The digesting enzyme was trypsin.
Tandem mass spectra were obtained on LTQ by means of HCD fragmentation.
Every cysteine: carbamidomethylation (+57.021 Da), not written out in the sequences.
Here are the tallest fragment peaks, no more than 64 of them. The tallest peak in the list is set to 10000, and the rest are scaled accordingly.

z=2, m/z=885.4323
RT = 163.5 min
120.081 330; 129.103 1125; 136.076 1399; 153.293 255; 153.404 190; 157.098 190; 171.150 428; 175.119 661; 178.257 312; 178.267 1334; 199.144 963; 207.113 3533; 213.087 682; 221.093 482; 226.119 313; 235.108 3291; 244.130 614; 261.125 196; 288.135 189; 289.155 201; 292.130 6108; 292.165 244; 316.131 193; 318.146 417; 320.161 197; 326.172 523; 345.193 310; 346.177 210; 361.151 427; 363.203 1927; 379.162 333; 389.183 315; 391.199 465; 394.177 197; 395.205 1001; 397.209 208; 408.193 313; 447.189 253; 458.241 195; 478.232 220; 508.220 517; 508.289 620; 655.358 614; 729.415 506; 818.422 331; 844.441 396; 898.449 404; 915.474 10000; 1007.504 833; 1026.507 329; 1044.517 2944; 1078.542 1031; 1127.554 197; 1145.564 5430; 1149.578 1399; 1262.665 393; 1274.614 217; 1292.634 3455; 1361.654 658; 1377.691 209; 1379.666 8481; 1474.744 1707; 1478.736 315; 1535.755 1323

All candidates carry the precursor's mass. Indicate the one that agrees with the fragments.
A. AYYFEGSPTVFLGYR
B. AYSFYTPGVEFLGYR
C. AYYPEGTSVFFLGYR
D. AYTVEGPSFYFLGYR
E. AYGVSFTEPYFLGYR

Answer: E, AYGVSFTEPYFLGYR. Number of matched b and y ions: 6 for A, 6 for B, 6 for C, 8 for D and 17 for E.

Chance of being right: 99%
Identified fragments:
y1+ +R: 175.119
y3+ +GY: 395.205
y4+ +L: 508.289
y5+ +F: 655.358
y6+ +Y: 818.422
y7+ +P: 915.474
y7++: 458.241
y8+ +E: 1044.517
y9+ +T: 1145.564
y10+ +F: 1292.634
y11+ +S: 1379.666
y12+ +V: 1478.736
y13+ +G: 1535.755
b2+ +AY: 235.108
b3+ +G: 292.130
b4+ +V: 391.199
b5+ +S: 478.232
y7-NH3+: 898.449
y8-H2O+: 1026.507
y9-H2O+: 1127.554
y10-H2O+: 1274.614
y11-H2O+: 1361.654
a2+: 207.113
a4+: 363.203
int. GV-CO: 129.103
int. GV: 157.098
int. YG: 221.093
int. GVS-H2O: 226.119
int. GVS: 244.130
int. PY: 261.125
int. YGV: 320.161
int. PYF: 408.193
Imm-F: 120.081
Imm-Y: 136.076